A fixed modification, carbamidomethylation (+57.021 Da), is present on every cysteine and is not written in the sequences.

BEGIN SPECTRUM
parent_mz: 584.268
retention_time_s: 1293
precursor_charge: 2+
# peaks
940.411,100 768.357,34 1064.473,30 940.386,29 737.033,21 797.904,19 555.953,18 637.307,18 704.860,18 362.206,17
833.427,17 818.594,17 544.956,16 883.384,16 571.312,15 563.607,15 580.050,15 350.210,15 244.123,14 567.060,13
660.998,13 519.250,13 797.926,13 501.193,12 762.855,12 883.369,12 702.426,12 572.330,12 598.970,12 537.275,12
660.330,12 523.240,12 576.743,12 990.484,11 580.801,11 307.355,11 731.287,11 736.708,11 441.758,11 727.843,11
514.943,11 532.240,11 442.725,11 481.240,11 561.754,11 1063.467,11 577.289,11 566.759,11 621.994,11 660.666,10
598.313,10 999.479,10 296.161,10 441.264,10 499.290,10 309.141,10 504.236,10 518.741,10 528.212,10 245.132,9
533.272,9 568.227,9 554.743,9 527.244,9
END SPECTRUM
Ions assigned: 362.206 = y3, 637.307 = y6, 768.357 = y7, 883.384 = y8, 940.411 = y9, 527.244 = y10^2, 519.250 = y5-NH3, 518.741 = y10-NH3^2
Candidate: NLGDMTSSNTK
P(correct): 99%
Competing matches: n/a
PTMs: none
Molecular formula: C45H78N14O20S
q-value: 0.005
Protein: NAD kinase (nadK, A0ABY6HW18)
Protein's organism: Candidatus Lokiarchaeum
Stretches of unproven order: T6-S8, N9-K11

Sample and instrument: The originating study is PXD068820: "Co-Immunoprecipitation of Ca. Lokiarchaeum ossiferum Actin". Sample from Candidatus Lokiarchaeum ossiferum. Experimental condition: material: formaldehyde-crosslinked cell lysate; treatment: IgG beads (control); extract: immunoprecipitation, on-bead digest. Digest: trypsin. Measurements were performed with timsTOF HT as the instrument.